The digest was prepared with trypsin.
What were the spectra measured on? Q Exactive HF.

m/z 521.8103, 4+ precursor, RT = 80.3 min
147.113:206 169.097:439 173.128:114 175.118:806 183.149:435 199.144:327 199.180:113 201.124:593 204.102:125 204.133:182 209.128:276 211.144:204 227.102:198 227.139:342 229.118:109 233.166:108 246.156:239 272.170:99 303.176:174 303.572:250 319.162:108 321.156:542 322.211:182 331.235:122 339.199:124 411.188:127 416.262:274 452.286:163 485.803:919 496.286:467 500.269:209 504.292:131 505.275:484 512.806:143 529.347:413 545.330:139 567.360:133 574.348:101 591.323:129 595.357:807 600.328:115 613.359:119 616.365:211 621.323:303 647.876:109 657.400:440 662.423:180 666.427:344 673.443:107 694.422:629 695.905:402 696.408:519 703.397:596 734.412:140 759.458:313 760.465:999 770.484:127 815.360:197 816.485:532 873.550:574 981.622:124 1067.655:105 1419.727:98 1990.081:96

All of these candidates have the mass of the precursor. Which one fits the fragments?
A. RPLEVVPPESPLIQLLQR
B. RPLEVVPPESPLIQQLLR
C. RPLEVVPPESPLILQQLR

A
b and y ion matches: 11 for A, 9 for B and 9 for C.

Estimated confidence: 0.99
Identified fragments: 175.12 [y1] | 303.18 [y2] | 339.20 [b6-NH3^2] | 411.19 [int. PPES] | 416.26 [y3] | 452.29 [int. PLIQ] | 496.29 [b4] | 529.35 [y4] | 567.36 [a5] | 595.36 [b5] | 621.32 [int. PPESPL] | 657.40 [y5] | 666.43 [a6] | 694.42 [b6] | 695.91 [y12^2] | 696.41 [y12^2 M+1] | 770.48 [y6] | 1067.66 [y9]